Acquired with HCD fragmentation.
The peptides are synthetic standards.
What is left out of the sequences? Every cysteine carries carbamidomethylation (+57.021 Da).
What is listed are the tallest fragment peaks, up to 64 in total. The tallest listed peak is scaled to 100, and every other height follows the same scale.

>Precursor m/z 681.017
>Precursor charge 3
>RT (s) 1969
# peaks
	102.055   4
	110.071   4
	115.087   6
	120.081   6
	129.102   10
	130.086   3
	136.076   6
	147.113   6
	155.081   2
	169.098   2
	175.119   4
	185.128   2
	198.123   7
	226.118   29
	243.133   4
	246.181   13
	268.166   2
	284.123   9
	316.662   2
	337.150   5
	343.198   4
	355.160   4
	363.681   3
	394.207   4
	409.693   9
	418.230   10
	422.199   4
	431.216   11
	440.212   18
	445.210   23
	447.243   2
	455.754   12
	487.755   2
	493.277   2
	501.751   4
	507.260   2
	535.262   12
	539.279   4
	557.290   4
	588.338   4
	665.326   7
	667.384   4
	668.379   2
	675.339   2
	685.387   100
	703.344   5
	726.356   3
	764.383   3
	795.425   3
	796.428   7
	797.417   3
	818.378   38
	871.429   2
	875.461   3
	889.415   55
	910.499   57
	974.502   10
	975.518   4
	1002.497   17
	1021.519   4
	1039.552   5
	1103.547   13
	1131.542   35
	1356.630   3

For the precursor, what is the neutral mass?
Multiplying (m/z − 1.00728) by 3 gives a neutral mass of 2040.029 Da.

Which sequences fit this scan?
1. SRQYPADALEPQPGIGDVK | very strong

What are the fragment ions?
imm(E) 102.055; y1-H2O 129.102; y1-NH3 130.086; imm(Y) 136.076; y1 147.113; int. PG 155.081; int. PA 169.098; int. AL 185.128; int. PQ-CO 198.123; int. PQ 226.118; int. LE 243.133; y2 246.181; int. PGI 268.166; int. PAD 284.123; b5++ 316.662; int. EPQ-H2O 337.150; y7++ 343.198; int. EPQ 355.160; b7++ 409.693; y4 418.230; int. PGIGD 440.212; b8++ 445.210; y9-NH3++ 447.243; y9++ 455.754; int. PQPGI 493.277; b9++ 501.751; b4 535.262; int. PGIGDV 539.279; y6 588.338; y7-H2O 667.384; precursor-NH3+++ 675.339; y7 685.387; b6 703.344; y8-H2O 795.425; y8-NH3 796.428; b7 818.378; b8 889.415; y9 910.499; a9 974.502; b9 1002.497; y10-H2O 1021.519; y10 1039.552; a10 1103.547; b10 1131.542

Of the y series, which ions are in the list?
y1, y2, y4, y6, y7, y9 and y10.

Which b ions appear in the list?
b4, b5, b6, b7, b8, b9 and b10.

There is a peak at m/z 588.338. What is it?
Assignment for m/z 588.338: y6, i.e. the last 6 residues (GIGDVK), charge 1+.

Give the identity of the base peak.
The annotation at m/z 685.387 is y7, which stands for the last 7 residues (PGIGDVK), charge 1+.